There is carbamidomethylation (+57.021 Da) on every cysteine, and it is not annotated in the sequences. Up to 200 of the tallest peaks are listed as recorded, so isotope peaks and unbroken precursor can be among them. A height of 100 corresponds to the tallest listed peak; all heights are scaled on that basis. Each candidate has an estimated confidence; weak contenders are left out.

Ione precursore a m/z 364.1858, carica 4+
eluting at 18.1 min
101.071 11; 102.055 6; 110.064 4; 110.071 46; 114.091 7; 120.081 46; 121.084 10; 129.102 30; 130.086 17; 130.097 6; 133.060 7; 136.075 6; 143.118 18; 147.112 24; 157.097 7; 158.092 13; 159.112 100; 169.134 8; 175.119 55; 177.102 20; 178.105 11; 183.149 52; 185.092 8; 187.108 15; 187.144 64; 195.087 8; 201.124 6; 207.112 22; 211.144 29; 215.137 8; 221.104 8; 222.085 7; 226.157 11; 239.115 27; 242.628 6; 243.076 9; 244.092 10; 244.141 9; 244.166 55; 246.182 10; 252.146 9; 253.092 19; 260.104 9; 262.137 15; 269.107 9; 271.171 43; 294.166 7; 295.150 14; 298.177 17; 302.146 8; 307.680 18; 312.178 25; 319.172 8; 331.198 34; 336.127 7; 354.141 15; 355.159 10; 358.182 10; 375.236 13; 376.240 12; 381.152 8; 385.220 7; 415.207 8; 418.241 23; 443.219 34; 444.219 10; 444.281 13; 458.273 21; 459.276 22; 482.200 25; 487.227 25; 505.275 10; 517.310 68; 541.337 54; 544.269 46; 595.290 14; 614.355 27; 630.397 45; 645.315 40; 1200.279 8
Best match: TLTHDQITTMHR
Confidence in the match: 0.99
Modified residues: none
Explained intensity: 27%
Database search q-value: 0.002
Protein's organism: Toxoplasma gondii
Neutral mass: 1452.714 Da
Order not shown by the fragments: T1-L2, T3-I7
Peak identities: y1 = 175.119 | y2 = 312.178 | y3 = 443.219 | y4 = 544.269 | y5 = 645.315 | b2 = 215.137 | y1-17 = 158.092 | y2-18 = 294.166 | y2-17 = 295.150 | b3-18 = 298.177 | a2 = 187.144 | internal THD = 354.141 | internal HDQ = 381.152 | internal THDQ = 482.200 | imm. Q = 101.071 | imm. H = 110.071 | y3 13C = 444.219

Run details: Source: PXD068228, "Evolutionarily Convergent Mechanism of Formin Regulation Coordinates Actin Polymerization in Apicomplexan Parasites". Sample from Toxoplasma gondii ME49. Recorded for this sample: strain: ME49; extract: in-gel tryptic digest. Digestion protease: trypsin. The mass spectrometer used for acquisition was Orbitrap Eclipse.